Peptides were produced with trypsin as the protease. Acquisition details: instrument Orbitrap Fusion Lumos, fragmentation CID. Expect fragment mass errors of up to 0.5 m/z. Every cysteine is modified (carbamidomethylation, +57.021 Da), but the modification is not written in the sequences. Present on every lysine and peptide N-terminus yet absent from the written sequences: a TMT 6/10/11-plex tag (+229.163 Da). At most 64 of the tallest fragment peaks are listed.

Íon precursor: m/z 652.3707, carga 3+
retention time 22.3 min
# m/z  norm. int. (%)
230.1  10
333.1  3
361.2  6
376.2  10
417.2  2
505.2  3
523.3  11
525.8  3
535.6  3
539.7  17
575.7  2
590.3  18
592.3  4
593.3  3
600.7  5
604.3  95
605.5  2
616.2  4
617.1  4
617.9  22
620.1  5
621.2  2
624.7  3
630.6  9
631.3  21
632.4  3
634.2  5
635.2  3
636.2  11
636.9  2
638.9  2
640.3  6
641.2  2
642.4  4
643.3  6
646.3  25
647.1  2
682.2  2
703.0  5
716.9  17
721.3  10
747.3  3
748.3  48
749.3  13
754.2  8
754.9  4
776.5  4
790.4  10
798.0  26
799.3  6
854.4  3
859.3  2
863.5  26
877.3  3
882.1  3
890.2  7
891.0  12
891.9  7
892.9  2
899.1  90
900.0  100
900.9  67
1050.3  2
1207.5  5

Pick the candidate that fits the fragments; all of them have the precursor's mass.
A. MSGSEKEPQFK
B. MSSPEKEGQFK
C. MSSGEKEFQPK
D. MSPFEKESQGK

It's A: MSGSEKEPQFK. Matching the b and y ions to the spectrum gives 17 for A, 10 for B, 15 for C and 7 for D.

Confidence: near certain
Identified fragments:
333.1 a1
376.2 y1
505.2 b3
523.3 y2
539.7 b6^2
592.3 b4
604.3 b7^2
617.9 y6^2
646.3 parent-H2O^3
716.9 b9^2 or y8-H2O^2
721.3 b5
748.3 y4
749.3 y4+i
790.4 b10^2
798.0 y10^2
1207.5 b7